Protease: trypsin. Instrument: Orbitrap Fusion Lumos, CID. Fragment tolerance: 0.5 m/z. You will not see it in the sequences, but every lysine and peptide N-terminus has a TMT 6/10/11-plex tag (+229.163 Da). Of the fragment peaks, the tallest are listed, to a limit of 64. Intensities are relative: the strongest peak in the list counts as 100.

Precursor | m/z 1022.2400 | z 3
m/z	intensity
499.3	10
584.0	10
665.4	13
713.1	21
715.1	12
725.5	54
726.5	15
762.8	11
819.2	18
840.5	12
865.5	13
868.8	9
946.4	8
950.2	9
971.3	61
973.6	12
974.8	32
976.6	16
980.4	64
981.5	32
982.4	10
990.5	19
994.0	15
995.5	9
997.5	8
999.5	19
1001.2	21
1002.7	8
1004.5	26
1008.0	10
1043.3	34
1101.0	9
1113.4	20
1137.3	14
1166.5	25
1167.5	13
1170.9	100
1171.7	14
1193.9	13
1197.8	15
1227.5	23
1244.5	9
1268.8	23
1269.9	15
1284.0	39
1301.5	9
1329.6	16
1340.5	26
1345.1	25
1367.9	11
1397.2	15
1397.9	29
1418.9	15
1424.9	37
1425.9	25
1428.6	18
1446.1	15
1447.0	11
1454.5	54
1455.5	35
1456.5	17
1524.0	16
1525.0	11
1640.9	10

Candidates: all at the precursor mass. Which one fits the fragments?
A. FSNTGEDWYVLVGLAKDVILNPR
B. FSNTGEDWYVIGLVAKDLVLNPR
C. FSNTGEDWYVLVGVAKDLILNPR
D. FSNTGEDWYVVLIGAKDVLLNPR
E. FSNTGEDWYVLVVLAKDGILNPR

The answer is C, FSNTGEDWYVLVGVAKDLILNPR. Matched fragment ions of the b and y series: 26 for A, 21 for B, 32 for C, 23 for D and 25 for E.

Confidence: 99%
Fragment matches: 499.3 (y4), 725.5 (y6), 840.5 (y7), 1197.8 (y8), 1268.8 (y9), 1367.9 (y10), 1424.9 (y11), 713.1 (y11²⁺), 1524.0 (y12), 819.2 (y13²⁺), 868.8 (y14²⁺), 950.2 (y15²⁺), 1043.3 (y16²⁺), 1101.0 (y17²⁺), 1193.9 (y19²⁺), 1244.5 (y20²⁺), 1301.5 (y21²⁺), 865.5 (b6), 980.4 (b7), 1166.5 (b8), 1329.6 (b9), 1428.6 (b10), 1640.9 (b12), 1113.4 (b16²⁺), 1170.9 (b17²⁺), 1227.5 (b18²⁺), 1284.0 (b19²⁺), 1340.5 (b20²⁺), 1397.2 (b21²⁺), 1446.1 (b22²⁺), 726.5 (y6 isotope), 981.5 (b7 isotope), 1167.5 (b8 isotope), 1269.9 (y9 isotope), 1425.9 (y11 isotope), 1525.0 (y12 isotope)